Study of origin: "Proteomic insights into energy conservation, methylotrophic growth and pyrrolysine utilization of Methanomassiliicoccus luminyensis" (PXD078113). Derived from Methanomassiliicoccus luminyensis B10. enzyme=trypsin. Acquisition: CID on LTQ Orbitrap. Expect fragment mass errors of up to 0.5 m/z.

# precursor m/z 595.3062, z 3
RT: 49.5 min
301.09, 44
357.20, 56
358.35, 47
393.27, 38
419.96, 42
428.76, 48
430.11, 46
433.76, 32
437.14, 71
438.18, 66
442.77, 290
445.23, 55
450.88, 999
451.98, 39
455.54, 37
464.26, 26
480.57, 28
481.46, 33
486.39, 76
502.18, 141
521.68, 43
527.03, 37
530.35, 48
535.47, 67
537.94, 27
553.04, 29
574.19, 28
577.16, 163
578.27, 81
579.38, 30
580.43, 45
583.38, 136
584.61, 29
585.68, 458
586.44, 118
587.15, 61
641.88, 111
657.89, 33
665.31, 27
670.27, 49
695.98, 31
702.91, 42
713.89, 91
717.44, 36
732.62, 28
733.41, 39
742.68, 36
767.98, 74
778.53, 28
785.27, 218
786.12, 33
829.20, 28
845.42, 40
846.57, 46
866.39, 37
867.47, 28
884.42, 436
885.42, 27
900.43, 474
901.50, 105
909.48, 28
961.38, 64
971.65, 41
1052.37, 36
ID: QVNISGEGVPAMVGSGPGK - 99%
Formula: C75H126N22O26S
Monoisotopic mass: 1782.8934 Da
Mass error: +1.9 ppm
Intensity explained: 55%
Protein match: McrD (methyl-coenzyme M reductase operon protein D) (mcrD, A0AAT8XUI9)
Protein positions: 42-60
Neutral mass: 1782.897 Da
Stretches of unproven order: Q1-I4, S5-G8, P10-V13, G16-K19
What each peak is:
442.77: b9(2+)
445.23: y5
450.88: y10(2+)
502.18: y6
583.38: b12-H2O(2+) or y7-H2O
641.88: b13(2+)
665.31: y15(2+)
670.27: b14(2+)
713.89: b15(2+)
785.27: b8
786.12: b8 iso1
866.39: b9-H2O
884.42: b9
885.42: b9 iso1
900.43: y10
901.50: y10 iso1